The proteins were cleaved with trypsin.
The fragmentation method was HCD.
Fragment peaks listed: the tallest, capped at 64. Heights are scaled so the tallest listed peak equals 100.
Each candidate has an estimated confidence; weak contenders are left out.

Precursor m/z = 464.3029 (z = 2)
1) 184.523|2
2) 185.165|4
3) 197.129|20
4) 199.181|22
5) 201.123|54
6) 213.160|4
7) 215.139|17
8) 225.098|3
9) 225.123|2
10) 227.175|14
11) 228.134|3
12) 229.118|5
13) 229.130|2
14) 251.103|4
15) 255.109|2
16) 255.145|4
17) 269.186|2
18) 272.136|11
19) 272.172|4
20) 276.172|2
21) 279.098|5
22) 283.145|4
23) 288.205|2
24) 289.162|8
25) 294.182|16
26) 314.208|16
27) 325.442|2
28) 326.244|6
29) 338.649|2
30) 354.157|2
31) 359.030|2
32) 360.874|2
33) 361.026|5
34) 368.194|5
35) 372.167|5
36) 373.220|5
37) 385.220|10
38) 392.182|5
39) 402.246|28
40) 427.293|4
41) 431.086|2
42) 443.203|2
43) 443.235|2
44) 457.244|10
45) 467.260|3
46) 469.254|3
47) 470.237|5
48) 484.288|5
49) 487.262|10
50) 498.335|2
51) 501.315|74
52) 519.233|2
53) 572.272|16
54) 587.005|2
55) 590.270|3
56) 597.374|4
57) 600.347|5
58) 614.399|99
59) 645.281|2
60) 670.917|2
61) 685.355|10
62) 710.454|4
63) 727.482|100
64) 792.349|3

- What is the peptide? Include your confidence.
  1. SIILVLNR - very high, 99%

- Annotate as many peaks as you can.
  LV-CO internal	185.17
II-CO internal	199.18
b2	201.12
LV internal	213.16
II internal	227.18
LN internal	228.13
y2-NH3	272.14
y2	289.16
b3	314.21
ILV internal	326.24
y3-NH3	385.22
y3	402.25
b4	427.29
y4-NH3	484.29
y4	501.32
y5-NH3	597.37
y5	614.40
y6-NH3	710.45
y6	727.48

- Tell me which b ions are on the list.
  b2, b3 and b4.